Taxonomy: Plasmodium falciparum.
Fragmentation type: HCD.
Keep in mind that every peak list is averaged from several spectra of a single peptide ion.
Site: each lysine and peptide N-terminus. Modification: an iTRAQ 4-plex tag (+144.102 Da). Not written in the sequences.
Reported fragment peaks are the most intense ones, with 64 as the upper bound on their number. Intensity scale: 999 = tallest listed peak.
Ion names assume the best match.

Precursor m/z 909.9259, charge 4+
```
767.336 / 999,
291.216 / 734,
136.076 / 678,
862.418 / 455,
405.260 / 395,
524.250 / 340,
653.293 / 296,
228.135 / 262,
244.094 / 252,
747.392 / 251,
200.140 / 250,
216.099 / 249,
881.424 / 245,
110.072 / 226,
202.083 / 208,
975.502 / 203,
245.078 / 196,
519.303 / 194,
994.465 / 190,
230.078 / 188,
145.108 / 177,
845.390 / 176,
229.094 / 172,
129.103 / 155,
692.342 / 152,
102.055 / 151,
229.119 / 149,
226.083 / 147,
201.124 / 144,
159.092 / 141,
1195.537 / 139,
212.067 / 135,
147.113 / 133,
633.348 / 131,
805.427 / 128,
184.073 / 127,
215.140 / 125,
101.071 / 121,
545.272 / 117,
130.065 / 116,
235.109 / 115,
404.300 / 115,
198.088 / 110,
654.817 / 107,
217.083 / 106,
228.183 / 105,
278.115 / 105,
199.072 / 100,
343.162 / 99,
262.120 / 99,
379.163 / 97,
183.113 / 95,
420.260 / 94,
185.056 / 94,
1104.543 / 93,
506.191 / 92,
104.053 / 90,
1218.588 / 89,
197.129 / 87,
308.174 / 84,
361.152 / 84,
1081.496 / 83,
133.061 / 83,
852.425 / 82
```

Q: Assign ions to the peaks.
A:
* 291.216 = y1
* 405.260 = y2
* 519.303 = y3
* 633.348 = y4
* 747.392 = y5
* 862.418 = y6
* 975.502 = y7
* 1104.543 = y8
* 1218.588 = y9
* 308.174 = b1
* 524.250 = b3
* 653.293 = b4
* 767.336 = b5
* 994.465 = b7
* 1081.496 = b8
* 1195.537 = b9
* 845.390 = y6-NH3
* 184.073 = int. NS-H2O
* 197.129 = int. TL-H2O
* 198.088 = int. NT-H2O
* 199.072 = int. TD-H2O
* 200.140 = int. NI-CO
* 201.124 = int. ID-CO
* 202.083 = int. NS
* 215.140 = int. TL
* 216.099 = int. NT
* 217.083 = int. TD
* 226.083 = int. EN-H2O
* 228.135 = int. NI
* 229.094 = int. NN
* 229.119 = int. ID
* 230.078 = int. DN
* 244.094 = int. EN
* 245.078 = int. DE
* 262.120 = int. FN
* 278.115 = int. YN
* 343.162 = int. NID
* 361.152 = int. YNT-H2O
* 379.163 = int. YNT
* 506.191 = int. DFNE
* 102.055 = imm. E
* 136.076 = imm. Y
* 145.108 = intact tag

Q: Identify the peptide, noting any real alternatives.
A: YTDENINSNIDEYNTLIDFNEIDNNNNK (confidence 99%)

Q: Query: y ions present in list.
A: y1, y2, y3, y4, y5, y6, y7, y8 and y9.

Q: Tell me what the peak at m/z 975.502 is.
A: m/z 975.502, ion y7, the last 7 residues (IDNNNNK), charge 1+.

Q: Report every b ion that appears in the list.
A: b1, b3, b4, b5, b7, b8 and b9.